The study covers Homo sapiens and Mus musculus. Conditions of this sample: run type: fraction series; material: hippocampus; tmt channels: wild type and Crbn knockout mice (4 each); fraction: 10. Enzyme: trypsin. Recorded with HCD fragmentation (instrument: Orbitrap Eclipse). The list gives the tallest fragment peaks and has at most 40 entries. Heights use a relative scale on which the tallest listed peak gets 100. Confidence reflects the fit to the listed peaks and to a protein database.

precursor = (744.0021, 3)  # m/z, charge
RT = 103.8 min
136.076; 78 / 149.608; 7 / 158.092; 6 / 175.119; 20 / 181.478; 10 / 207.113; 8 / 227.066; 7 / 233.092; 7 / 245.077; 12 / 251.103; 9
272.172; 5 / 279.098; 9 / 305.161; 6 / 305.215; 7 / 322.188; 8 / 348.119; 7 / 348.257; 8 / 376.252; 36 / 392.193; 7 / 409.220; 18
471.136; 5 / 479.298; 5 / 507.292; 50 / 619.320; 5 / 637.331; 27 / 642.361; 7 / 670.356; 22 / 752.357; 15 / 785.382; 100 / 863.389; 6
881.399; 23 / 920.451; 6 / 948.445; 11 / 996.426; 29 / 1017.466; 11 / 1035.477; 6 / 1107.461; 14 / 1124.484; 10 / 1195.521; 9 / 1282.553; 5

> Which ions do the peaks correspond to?
m/z 136.076: Y immonium
m/z 158.092: y1-NH3
m/z 175.119: y1
m/z 227.066: internal-DE-H2O
m/z 233.092: internal-YS-H2O
m/z 245.077: internal-DE
m/z 251.103: internal-YS
m/z 279.098: internal-YD
m/z 305.161: y2-NH3
m/z 305.215: whole tag
m/z 322.188: y2
m/z 348.257: a1
m/z 376.252: b1
m/z 392.193: y3-NH3
m/z 409.220: y3
m/z 479.298: a2
m/z 507.292: b2
m/z 619.320: y5-H2O
m/z 637.331: y5
m/z 642.361: a3
m/z 670.356: b3
m/z 752.357: y6
m/z 785.382: b4
m/z 863.389: y7-H2O
m/z 881.399: y7
m/z 920.451: a5
m/z 948.445: b5
m/z 996.426: y8
m/z 1017.466: b6-H2O
m/z 1035.477: b6
m/z 1107.461: y9-NH3
m/z 1124.484: y9
m/z 1195.521: y10
m/z 1282.553: y11

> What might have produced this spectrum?
[TMTpro]-AMYDYSAQDEDEVSFR
Match confidence: confident, 99%
Also possible: none found

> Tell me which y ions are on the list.
y1, y2, y3, y5, y6, y7, y8, y9, y10 and y11.

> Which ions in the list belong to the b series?
b1, b2, b3, b4, b5 and b6.

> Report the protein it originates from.
Nebulette (NEBL, O76041, Homo sapiens), residues 961 to 976 (not unique: other genes encoding it, 1).

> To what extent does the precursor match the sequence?
Calculated m/z: 744.0025; error: -0.5 ppm.